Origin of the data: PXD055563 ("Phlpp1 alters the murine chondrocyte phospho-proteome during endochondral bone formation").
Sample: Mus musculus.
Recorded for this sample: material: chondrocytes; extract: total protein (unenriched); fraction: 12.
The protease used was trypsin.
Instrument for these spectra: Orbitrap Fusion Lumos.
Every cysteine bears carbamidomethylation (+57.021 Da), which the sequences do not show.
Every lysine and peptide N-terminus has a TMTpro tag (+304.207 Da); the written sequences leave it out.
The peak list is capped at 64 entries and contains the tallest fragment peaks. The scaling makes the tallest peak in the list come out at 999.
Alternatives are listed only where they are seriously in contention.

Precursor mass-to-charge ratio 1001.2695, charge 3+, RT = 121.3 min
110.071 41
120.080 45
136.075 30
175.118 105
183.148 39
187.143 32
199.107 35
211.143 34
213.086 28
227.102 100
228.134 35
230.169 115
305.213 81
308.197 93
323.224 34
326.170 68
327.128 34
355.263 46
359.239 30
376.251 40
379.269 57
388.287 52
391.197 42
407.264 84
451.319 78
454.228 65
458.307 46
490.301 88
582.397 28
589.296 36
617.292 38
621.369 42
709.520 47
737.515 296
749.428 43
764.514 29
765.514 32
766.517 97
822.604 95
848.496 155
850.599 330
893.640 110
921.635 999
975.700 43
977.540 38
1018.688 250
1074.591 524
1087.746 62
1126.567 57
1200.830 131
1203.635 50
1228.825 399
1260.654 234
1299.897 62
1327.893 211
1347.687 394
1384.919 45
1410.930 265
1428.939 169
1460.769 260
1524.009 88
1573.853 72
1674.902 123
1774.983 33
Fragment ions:
136.075,imm. Y
175.118,y1
183.148,internal PL-CO
199.107,internal EP-CO
211.143,internal PL
227.102,internal EP
228.134,internal VQ
305.213,intact tag
308.197,internal PPL
326.170,internal PEV
359.239,y3
391.197,internal VQY
407.264,internal PPLV
454.228,internal PEVQ
458.307,y4
617.292,internal PEVQY
621.369,y5
709.520,a1
737.515,b1
749.428,y6
822.604,a2
848.496,y7
850.599,b2
893.640,a3
921.635,b3
977.540,y8
1018.688,b4
1074.591,y9
1200.830,a6
1203.635,y10
1228.825,b6
1260.654,y11
1299.897,a7
1327.893,b7
1347.687,y12
1410.930,b8-H2O
1428.939,b8
1460.769,y13
1524.009,b9-H2O
1573.853,y14
1674.902,y15
Shortlist:
#1 KLAPPLVTLLSGEPEVQYVALR (almost certain)
Mods: only the fixed ones
Molecular formula: C127[13C]14H235N29[15N]4O37
Calculated monoisotopic mass: 3000.7873 Da
Matched intensity: 85%
Protein's organism: Mus musculus
Order not shown by the fragments: P5-L6, A20-L21